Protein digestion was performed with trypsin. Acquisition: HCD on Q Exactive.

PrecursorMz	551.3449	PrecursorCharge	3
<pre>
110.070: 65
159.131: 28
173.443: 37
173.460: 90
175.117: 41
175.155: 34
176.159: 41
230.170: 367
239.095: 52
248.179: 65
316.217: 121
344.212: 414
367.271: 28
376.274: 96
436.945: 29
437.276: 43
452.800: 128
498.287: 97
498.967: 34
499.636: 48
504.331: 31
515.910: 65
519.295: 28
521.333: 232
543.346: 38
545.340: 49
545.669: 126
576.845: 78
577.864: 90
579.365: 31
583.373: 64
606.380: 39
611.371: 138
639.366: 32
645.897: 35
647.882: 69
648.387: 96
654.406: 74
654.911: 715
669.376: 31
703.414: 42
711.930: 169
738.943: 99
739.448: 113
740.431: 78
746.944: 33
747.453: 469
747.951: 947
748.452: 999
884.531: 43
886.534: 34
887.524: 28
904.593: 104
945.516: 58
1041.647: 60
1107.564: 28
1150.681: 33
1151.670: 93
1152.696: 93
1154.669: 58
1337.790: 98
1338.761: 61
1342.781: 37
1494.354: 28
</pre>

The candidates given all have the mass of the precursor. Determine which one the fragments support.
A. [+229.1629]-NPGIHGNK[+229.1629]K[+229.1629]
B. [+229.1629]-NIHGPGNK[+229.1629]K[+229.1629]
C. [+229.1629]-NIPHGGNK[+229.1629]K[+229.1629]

A, that is, [+229.1629]-NPGIHGNK[+229.1629]K[+229.1629]. Matched fragment ions of the b and y series: 12 for A, 6 for B and 6 for C.

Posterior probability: 99%
Labelled peaks: 654.911 is y8(2+); 344.212 is b1; 230.170 is intact tag; 521.333 is y5(2+); 611.371 is b4; 452.800 is y4(2+); 545.669 is precursor-NH3(3+); 316.217 is a1; 904.593 is y4; 498.287 is b3; 376.274 is y1; 577.864 is y6(2+); 110.070 is immonium H; 583.373 is a4; 1041.647 is y5; 545.340 is precursor-H2O(3+); 437.276 is y8(3+) 13C; 606.380 is y7(2+); 436.945 is y8(3+); 367.271 is y2(2+)